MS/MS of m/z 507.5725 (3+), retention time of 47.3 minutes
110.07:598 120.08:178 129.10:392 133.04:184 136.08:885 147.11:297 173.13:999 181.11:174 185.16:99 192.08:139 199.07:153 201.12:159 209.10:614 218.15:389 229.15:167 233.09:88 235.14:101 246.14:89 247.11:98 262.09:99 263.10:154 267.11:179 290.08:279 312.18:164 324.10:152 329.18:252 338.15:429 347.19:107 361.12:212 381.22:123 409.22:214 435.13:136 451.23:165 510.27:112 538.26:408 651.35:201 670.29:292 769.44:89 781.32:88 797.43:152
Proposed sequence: SLAHELAEYC[Carbamidomethyl]EAK, almost certain
Bonds covered: 8 of 12
Organism: Saccharomyces cerevisiae
Neutral mass: 1519.696 Da
Specificity: one end was not made by the enzyme
Marked peaks:
imm H 110.07
y1-18 129.10
imm C(cam) 133.04
imm Y 136.08
y1 147.11
a2 173.13
internal AH-28 181.11
b2 201.12
internal AH 209.10
y2 218.15
internal C[Carbamidomethyl]E-28 262.09
internal HE 267.11
internal C[Carbamidomethyl]E 290.08
internal YC[Carbamidomethyl] 324.10
y3-18 329.18
internal AHE 338.15
y3 347.19
internal C[Carbamidomethyl]EA 361.12
a4 381.22
b4 409.22
internal LAHE 451.23
a5 510.27
b5 538.26
b6 651.35
y5 670.29
y6-18 781.32

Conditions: Biological source: Saccharomyces cerevisiae. Baker's yeast strains (wild type, RPN4 deletion, and reduced-proteasome PRE1 promoter mutant) were exposed briefly to ethanol. The proteomes were compared to see how the ubiquitin-proteasome system and Rpn4 shape the ethanol stress response. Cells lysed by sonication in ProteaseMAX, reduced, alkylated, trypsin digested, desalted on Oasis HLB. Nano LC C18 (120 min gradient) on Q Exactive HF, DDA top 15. Sample conditions: medium: YPD. The peptides come from proteins digested with trypsin. The peptides were measured on Q Exactive HF.